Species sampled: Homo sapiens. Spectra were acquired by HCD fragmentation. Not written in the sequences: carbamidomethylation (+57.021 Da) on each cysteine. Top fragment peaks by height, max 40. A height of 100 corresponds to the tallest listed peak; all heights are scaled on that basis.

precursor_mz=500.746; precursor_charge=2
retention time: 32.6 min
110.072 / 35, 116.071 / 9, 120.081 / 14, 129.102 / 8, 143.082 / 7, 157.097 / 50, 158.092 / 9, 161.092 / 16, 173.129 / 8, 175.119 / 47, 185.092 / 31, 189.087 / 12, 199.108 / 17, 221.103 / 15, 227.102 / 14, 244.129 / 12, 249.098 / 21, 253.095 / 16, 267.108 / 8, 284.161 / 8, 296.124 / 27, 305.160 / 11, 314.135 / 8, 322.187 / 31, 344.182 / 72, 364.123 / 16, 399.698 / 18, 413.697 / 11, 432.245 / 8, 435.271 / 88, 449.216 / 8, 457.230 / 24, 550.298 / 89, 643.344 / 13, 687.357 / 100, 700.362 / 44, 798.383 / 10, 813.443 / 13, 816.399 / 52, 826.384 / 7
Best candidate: SPEHDIFR
Conf.: near certain, 99%
PTMs: none | Matched intensity: 79% | Protein: Long-chain specific acyl-CoA dehydrogenase, mitochondrial (ACADL, P28330) | Location: 54-61 | Neutral mass: 999.477 Da | Order not shown by the fragments: none
Fragment matches:
m/z 687.357: y5
m/z 550.298: y4
m/z 435.271: y3
m/z 344.182: y5^2
m/z 816.399: y6
m/z 157.097: a2
m/z 175.119: y1
m/z 110.072: Imm-H
m/z 185.092: b2
m/z 322.187: y2
m/z 296.124: b3-H2O
m/z 457.230: y7^2
m/z 249.098: EH-H2O internal
m/z 399.698: y6-H2O^2
m/z 199.108: PE-CO internal
m/z 253.095: HD internal
m/z 120.081: Imm-F
m/z 227.102: PE internal
m/z 305.160: y2-NH3
m/z 798.383: y6-H2O
m/z 158.092: y1-NH3
m/z 314.135: b3
m/z 267.108: EH internal